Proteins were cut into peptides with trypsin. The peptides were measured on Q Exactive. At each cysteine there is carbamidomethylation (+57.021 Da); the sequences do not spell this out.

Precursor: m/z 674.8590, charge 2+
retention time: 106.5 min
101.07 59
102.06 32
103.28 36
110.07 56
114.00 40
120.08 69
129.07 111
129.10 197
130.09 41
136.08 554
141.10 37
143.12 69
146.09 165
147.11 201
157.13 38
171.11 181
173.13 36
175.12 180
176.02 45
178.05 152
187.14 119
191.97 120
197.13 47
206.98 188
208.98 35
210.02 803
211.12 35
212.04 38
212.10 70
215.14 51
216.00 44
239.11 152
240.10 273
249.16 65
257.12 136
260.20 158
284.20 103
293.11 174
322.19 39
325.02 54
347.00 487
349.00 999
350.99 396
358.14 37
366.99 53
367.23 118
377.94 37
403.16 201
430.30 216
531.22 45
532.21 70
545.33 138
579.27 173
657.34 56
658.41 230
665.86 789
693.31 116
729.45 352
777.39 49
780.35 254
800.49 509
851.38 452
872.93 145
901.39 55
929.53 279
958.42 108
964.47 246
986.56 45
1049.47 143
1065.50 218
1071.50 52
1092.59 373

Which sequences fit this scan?
QQYEAALDGLLK 0.99

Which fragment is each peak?
147.11 y1, 260.20 y2, 430.30 y4, 545.33 y5, 658.41 y6, 729.45 y7, 800.49 y8, 929.53 y9, 1092.59 y10, 257.12 b2, 129.10 y1-H2O, 130.09 y1-NH3, 239.11 b2-H2O, 240.10 b2-NH3, 403.16 b3-NH3, 531.22 b4-H2O, 958.42 b9-H2O, 1071.50 b10-H2O, 101.07 a1, 665.86 precursor-H2O++, 143.12 internal-GL-CO, 171.11 internal-GL, 284.20 internal-GLL, 293.11 internal-YE, 102.06 imm E, 136.08 imm Y